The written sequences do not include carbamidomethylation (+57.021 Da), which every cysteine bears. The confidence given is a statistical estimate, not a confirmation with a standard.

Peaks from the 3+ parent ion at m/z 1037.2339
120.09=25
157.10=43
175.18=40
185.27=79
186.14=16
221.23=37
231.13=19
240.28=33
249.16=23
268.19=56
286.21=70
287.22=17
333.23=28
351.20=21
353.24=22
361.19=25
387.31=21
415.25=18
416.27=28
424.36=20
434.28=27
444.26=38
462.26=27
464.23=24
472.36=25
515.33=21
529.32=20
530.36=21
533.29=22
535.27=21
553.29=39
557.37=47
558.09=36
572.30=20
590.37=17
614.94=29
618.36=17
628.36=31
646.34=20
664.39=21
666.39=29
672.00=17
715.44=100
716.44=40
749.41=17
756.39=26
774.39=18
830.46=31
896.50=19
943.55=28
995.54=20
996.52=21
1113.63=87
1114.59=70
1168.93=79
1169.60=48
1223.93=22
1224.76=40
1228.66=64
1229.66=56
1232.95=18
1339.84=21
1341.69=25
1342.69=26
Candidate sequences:
1. IATFGGVQPAALAELTEVLN(+0.98)GLLDGQNLKR (fairly high)
Modifications: deamidation on N20
Precursor mass error: -0.7 ppm
Share of listed intensity explained: 60%
Bonds covered: 13 of 29
Precursor neutral mass: 3108.680 Da
Interpreted peaks:
175.18 y1
416.27 y3
530.36 y4
715.44 y6
830.46 y7
943.55 y8
1113.63 y10
1228.66 y11
614.94 y11++
1341.69 y12
1168.93 y22++
1232.95 y23++
185.27 b2
286.21 b3
646.34 b7
774.39 b8
268.19 b3-H2O
415.25 b4-H2O
529.32 b6-H2O
628.36 b7-H2O
756.39 b8-H2O
995.54 b11-H2O
996.52 b11-NH3
462.26 a5
618.36 a7
157.10 y1-H2O or a2
472.36 y8++ or b5-H2O
120.09 immonium F
716.44 y6 iso1
1114.59 y10 iso1
1229.66 y11 iso1
1342.69 y12 iso1

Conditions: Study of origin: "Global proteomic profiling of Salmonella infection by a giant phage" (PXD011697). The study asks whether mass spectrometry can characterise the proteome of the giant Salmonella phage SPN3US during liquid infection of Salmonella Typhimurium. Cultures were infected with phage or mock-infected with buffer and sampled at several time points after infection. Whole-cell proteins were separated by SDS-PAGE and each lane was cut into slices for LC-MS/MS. Sample details: organism: Salmonella enterica serovar Typhimurium; material: cells; medium: M9CA medium with glucose. Proteolysis was carried out with trypsin. Instrument of acquisition: Orbitrap Fusion Lumos. Fragments were measured at unit resolution, so match them within 0.5 m/z.